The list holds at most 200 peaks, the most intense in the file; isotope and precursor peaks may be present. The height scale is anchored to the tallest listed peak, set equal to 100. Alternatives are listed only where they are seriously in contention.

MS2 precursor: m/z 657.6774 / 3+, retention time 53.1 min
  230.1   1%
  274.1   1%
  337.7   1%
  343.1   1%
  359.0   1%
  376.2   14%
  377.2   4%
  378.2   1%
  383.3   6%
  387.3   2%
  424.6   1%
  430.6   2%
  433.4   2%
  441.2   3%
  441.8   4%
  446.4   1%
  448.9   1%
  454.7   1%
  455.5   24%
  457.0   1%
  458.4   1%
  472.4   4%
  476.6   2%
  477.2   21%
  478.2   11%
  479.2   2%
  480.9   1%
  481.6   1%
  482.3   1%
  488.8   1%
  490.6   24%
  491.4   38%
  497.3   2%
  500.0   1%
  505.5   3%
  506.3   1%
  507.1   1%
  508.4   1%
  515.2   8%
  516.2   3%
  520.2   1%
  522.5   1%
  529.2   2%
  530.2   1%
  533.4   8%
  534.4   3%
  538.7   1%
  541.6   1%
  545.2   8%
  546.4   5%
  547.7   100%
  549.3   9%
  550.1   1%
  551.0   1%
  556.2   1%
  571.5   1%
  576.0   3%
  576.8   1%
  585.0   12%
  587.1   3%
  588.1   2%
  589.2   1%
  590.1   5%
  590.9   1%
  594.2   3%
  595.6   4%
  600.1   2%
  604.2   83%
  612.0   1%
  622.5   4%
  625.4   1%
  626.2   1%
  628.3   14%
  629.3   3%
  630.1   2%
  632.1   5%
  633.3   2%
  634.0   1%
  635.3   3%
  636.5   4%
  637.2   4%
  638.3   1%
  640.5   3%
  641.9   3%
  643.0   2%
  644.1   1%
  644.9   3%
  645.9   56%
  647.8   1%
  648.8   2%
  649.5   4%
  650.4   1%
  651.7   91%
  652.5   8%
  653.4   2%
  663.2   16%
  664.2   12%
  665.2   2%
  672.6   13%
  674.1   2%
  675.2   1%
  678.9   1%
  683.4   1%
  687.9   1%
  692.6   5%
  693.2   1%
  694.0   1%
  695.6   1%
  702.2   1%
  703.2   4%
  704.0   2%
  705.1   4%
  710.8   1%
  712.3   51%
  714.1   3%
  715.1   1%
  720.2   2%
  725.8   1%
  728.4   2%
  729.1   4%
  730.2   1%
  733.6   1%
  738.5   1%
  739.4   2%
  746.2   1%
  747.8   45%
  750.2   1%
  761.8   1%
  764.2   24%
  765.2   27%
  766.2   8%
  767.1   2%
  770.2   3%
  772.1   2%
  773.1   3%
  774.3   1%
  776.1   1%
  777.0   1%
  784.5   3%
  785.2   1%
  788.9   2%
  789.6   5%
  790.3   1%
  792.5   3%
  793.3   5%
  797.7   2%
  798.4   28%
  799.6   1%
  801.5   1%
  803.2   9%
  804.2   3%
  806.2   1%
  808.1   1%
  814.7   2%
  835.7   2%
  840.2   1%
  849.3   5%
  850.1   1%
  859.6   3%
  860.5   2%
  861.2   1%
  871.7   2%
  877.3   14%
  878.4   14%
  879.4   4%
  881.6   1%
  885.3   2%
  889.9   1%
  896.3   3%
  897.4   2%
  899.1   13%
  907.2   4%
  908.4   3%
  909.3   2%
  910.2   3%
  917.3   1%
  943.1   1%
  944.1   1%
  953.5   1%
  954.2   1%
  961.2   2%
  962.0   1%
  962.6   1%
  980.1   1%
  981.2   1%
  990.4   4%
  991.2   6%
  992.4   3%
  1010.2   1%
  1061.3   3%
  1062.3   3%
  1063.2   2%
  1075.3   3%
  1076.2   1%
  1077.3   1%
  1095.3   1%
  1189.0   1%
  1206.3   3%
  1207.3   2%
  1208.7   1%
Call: (tmt)-LSDEEGTNMHLQLVR
Estimated confidence: 99%
Close rivals: none in contention
Modifications: a TMT 6/10/11-plex tag on the N-terminus | Molecular formula: C80[13C]4H140N23[15N]O28S | Calculated mass: 1970.0094 Da | Error: +0.5 ppm | Intensity explained: 29% | Cleavages seen: 9 of 14 | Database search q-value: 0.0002 | Protein: N-terminal EF-hand calcium-binding protein 2 (Necab2, Q91ZP9) | Protein's organism: Mus musculus
Annotation:
  515.2 y4
  516.2 y4 iso1
  545.2 b3
  585.0 y10 2+
  604.2 b9 2+
  628.3 y5
  629.3 y5 iso1
  651.7 p-H2O 3+
  663.2 b10-H2O 2+
  672.6 b10 2+
  674.1 b4
  675.2 b4 iso1
  765.2 y6
  766.2 y6 iso1
  803.2 b5
  804.2 b5 iso1
  896.3 y7
  897.4 y7 iso1
  899.1 b14 2+
  961.2 b7
  1075.3 b8
  1076.2 b8 iso1
  1206.3 b9
  1207.3 b9 iso1

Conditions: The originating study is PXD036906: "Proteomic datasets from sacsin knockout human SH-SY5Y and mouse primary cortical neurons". Origin (species): Mus musculus. Protease used: trypsin. The technique used to fragment the peptides was CID. Fragments were measured at unit resolution, so match them within 0.5 m/z.